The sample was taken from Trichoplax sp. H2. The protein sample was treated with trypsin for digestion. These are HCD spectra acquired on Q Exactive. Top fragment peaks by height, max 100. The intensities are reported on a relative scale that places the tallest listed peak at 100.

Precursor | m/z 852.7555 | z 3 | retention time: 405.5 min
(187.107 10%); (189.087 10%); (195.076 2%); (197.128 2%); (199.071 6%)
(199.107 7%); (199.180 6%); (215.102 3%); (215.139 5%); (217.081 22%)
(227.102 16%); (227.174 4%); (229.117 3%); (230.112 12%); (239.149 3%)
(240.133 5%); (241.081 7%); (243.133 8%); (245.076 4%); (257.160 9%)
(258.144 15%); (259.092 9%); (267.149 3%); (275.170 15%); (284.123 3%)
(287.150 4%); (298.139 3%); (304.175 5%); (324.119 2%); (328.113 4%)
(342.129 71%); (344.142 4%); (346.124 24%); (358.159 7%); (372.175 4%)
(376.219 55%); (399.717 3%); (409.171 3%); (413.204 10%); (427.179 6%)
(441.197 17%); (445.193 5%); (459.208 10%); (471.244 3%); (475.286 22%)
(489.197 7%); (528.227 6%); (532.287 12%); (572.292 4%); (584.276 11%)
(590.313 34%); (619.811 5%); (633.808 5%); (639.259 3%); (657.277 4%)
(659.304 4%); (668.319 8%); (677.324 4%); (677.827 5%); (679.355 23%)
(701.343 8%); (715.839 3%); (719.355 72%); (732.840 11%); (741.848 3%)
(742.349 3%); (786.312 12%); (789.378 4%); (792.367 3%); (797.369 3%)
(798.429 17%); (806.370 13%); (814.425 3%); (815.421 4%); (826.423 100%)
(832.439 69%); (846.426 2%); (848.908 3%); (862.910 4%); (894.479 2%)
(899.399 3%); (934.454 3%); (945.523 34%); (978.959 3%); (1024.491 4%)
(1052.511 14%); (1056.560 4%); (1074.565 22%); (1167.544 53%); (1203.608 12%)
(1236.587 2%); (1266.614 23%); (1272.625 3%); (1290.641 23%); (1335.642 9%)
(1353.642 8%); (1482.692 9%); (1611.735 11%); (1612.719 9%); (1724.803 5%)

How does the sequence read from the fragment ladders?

Precursor m/z = 852.7555, charge = 3+, neutral mass = 2555.245 Da.

y series, read from the C-terminus, starting from water plus a proton (19.018):
y2 275.170: +256.152 = a gap that fits K + Q (order open)
y3 376.219: +101.049 = T
y4 475.286: +99.067 = V
y5 590.313: +115.027 = D
y6 719.355: +129.042 = E
y7 832.439: +113.084 = L/I
y8 945.523: +113.084 = L/I
y9 1074.565: +129.042 = E
y10 1203.608: +129.043 = E
y11 1290.641: +87.033 = S
MH+ exceeds the last y ion by 1265.61, corresponding to residues not identified by this step

From a start of one proton (1.007), the b ions read from the N-terminal end:
b2 304.175: +303.168 = a gap that fits F + R (order open)
b4 532.287: +228.112 = a gap that fits D + L/I, or E + V, or M + P (order open)
b5 679.355: +147.068 = F
b6 826.423: +147.068 = F
b8 1052.511: +226.088 = a gap that fits E + P (order open)
b9 1167.544: +115.033 = D
b10 1266.614: +99.070 = V
b11 1353.642: +87.028 = S
b12 1482.692: +129.050 = E
b13 1611.735: +129.043 = E
b14 1724.803: +113.068 = L/I

These singly charged ions give only part of the sequence: <gap 303.168><gap 228.112>FF<gap 226.088>DVSEELLEDVT<gap 256.152>. Each L may be isoleucine.

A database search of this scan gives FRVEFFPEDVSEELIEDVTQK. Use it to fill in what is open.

303.168 = FR (calculated 303.170)
228.112 = VE (calculated 228.111)
226.088 = PE (calculated 226.095)
256.152 = QK (calculated 256.154)
Total: 2555.243 Da calculated, 2555.245 Da from the precursor.

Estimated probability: 0.99
Explained peaks:
y2: 275.170
y3: 376.219
y4: 475.286
y5: 590.313
y6: 719.355
y7: 832.439
y8: 945.523
y9: 1074.565
y10: 1203.608
y11: 1290.641
b2: 304.175
b4: 532.287
b5: 679.355
b6: 826.423
b8: 1052.511
b9: 1167.544
b9++: 584.276
b10: 1266.614
b10++: 633.808
b11: 1353.642
b11++: 677.324
b12: 1482.692
b12++: 741.848
b13: 1611.735
b13++: 806.370
b14: 1724.803
b14++: 862.910
y2-H2O: 257.160
y2-NH3: 258.144
y6-H2O: 701.343
y7-H2O: 814.425
y9-H2O: 1056.560
y11-H2O: 1272.625
b2-NH3: 287.150
b11-H2O: 1335.642
b11-H2O++: 668.319
b12-H2O++: 732.840
b13-H2O++: 797.369
a6: 798.429
internal VS: 187.107
internal SE-CO: 189.087
internal SE-H2O: 199.071
internal PE-CO: 199.107
internal LI-CO: 199.180
internal DV: 215.102
internal EL-CO: 215.139
internal SE: 217.081
internal PE: 227.102
internal LI: 227.174
internal VE: 229.117
internal TQ: 230.112
internal EE-H2O: 241.081
internal EL: 243.133
internal ED: 245.076
internal EE: 259.092
internal PED-H2O: 324.119
internal SEE-H2O: 328.113
internal PED: 342.129
internal EDV: 344.142
internal SEE: 346.124
internal IED: 358.159
internal EEL: 372.175
internal PEDV: 441.197
internal VSEE: 445.193
internal SEEL: 459.208
internal LIED: 471.244
internal FPED: 489.197
internal PEDVS: 528.227
b11++ isotope: 677.827
b12++ isotope: 742.349